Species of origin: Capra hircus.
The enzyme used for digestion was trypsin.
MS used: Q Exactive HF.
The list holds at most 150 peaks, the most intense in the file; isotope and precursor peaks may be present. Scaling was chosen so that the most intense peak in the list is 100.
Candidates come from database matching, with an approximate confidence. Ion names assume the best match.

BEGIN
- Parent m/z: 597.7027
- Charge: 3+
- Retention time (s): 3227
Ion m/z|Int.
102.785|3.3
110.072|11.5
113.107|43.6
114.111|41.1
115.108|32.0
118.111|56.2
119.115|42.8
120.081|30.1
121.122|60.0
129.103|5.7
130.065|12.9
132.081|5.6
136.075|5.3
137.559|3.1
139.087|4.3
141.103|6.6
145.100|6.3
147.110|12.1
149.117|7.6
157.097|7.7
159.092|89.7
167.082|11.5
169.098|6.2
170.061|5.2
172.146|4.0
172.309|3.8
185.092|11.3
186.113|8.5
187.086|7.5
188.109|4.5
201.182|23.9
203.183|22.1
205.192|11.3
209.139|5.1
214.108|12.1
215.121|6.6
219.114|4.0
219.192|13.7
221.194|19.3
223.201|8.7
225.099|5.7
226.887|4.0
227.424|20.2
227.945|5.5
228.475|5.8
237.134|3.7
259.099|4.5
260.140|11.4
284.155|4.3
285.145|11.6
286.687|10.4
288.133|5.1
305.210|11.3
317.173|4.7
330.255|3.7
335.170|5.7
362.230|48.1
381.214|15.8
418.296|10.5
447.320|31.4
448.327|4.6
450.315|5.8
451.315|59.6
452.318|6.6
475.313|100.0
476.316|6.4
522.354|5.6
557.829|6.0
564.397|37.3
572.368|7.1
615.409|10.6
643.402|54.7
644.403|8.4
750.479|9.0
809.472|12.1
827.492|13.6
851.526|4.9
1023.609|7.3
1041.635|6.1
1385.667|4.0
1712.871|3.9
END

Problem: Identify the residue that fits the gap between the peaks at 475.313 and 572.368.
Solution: Observed difference: 97.055. Matching residue: proline (P). Residue mass: 97.053.

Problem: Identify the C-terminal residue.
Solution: Lysine [K].

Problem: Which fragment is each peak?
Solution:
451.32  y(1)
564.40  y(2)
750.48  y(3)
851.53  y(4)
362.23  b(1)
475.31  b(2)
572.37  b(3)
643.40  b(4)
827.49  b(6)
1041.64  b(8)
809.47  b(6)-H2O
1023.61  b(8)-H2O
447.32  a(2)
615.41  a(4)
157.10  PS-CO internal
167.08  PS-H2O internal
169.10  PA internal
185.09  PS internal
260.14  TW-CO internal
288.13  TW internal
159.09  imm. W
305.21  cleaved tag
113.11  reporter
114.11  reporter
115.11  reporter
118.11  reporter
119.12  reporter
121.12  reporter
448.33  a(2) isotope
452.32  y(1) isotope
476.32  b(2) isotope
644.40  b(4) isotope

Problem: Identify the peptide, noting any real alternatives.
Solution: {"(+304.21)-GIPAPSLTWLK(+304.21)": "very high, 99%"}